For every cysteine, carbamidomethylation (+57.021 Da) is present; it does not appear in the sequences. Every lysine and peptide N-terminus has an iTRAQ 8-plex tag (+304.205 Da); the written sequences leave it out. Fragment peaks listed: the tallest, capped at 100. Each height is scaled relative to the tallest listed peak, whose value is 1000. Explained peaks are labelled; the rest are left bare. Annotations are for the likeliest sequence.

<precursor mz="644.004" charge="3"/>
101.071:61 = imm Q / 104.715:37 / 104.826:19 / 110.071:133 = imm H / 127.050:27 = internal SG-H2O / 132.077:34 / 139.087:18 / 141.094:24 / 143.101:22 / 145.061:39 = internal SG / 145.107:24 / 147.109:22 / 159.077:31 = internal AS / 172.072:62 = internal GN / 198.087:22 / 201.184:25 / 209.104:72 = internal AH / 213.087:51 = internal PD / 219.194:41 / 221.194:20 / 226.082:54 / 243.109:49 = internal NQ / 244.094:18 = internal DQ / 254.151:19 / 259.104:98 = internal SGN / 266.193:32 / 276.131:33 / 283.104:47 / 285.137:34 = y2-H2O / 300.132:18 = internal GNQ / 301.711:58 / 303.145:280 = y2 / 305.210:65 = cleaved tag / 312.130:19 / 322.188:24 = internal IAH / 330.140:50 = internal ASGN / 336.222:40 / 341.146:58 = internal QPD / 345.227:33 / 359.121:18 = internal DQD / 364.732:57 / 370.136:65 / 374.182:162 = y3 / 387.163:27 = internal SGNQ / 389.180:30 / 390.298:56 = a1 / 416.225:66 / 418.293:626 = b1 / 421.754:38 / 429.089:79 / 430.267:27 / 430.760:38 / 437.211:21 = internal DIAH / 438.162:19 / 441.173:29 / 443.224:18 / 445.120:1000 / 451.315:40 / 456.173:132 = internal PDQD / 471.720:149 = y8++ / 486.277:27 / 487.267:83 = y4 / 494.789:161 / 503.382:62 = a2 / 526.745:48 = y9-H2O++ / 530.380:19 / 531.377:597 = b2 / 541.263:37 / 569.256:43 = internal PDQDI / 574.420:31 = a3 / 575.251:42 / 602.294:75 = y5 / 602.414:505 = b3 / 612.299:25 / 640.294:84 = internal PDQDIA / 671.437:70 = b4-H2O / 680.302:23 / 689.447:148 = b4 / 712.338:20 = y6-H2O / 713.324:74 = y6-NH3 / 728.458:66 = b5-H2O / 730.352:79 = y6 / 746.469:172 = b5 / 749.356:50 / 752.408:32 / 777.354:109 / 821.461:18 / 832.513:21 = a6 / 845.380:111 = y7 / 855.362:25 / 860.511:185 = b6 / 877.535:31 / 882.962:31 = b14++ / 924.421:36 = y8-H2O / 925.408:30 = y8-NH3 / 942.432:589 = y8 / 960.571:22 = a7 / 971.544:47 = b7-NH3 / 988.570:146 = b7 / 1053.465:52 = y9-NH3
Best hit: LLASGNQPDQDIAHF
How sure: very high, 99%
PTMs: only the fixed ones
Formula: C78[13C]7H132N23[15N]O27
Matched intensity: 68%
Backbone bonds with an ion: 14 of 14
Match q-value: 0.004
Protein: Microtubule-actin cross-linking factor 1 (Macf1, D3ZHV2)
Protein positions: 2176-2190
Residues the ladder does not order: none

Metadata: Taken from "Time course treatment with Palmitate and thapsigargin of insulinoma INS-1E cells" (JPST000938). organism=Rattus rattus. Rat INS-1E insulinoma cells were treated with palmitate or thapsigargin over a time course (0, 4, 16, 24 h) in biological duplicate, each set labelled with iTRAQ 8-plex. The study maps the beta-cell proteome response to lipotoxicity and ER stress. Experimental condition: material: INS-1E insulinoma cells; strain: INS-1E. The digest was prepared with trypsin. Acquired on LTQ Orbitrap Velos with HCD.